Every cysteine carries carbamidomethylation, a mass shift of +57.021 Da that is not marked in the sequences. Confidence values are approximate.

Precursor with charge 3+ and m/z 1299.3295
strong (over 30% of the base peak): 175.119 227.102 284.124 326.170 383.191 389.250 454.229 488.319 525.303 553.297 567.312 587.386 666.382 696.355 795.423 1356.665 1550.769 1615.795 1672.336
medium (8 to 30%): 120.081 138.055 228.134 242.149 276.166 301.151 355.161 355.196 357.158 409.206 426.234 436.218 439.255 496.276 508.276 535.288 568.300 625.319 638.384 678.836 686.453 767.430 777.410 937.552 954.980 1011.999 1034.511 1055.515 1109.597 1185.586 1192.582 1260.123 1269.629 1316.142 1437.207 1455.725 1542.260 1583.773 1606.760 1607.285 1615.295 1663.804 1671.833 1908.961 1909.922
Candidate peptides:
- VAGPEVLEPMQLNFFLSNPVEQVSCGDNHVVVLTR picked at isotope +1 0.90
Theoretical neutral mass: 3893.9444 Da | Share of listed intensity explained: 81% | Protein: Serine/threonine-protein kinase Nek9 (NEK9, Q8TD19) | Position in protein: 463-497 | Neutral mass: 3894.967 Da (M+1 peak) | Order taken from the database: V1-G3, P4-E5, P9-L12, N13-F14, F15-L16, P19-Q22, G26-D27, N28-H29
Peak identities: 120.081 (imm. F); 175.119 (y1); 227.102 (internal PE); 228.134 (b3); 242.149 (internal QL); 276.166 (y2); 284.124 (internal GPE); 326.170 (internal PEV); 355.161 (internal AGPE); 357.158 (internal PMQ); 383.191 (internal GPEV); 389.250 (y3); 426.234 (a5); 436.218 (b5-H2O); 439.255 (internal PEVL); 454.229 (b5); 488.319 (y4); 525.303 (a6); 535.288 (b6-H2O); 553.297 (b6); 568.300 (internal PEVLE); 587.386 (y5); 638.384 (a7); 666.382 (b7); 678.836 (y12²⁺); 686.453 (y6); 767.430 (a8); 777.410 (b8-H2O); 795.423 (b8); 937.552 (y8); 954.980 (y17²⁺); 1011.999 (y18²⁺); 1055.515 (y19²⁺); 1109.597 (y10); 1185.586 (y21²⁺); 1269.629 (y11); 1316.142 (y23²⁺); 1356.665 (y12); 1455.725 (y13); 1542.260 (y27-NH3²⁺); 1550.769 (y27²⁺); 1606.760 (y28-NH3²⁺); 1615.295 (y28²⁺); 1615.795 (y28²⁺ isotope); 1671.833 (y29²⁺); 1672.336 (y29²⁺ isotope); 1908.961 (y17)

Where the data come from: The sample material stems from Homo sapiens. Sample conditions: method: strong cation exchange fractionation; extract: strong cation exchange peptide fraction; fraction: SCX fraction X. Proteins were proteolysed with trypsin. Precursor fragmentation: HCD.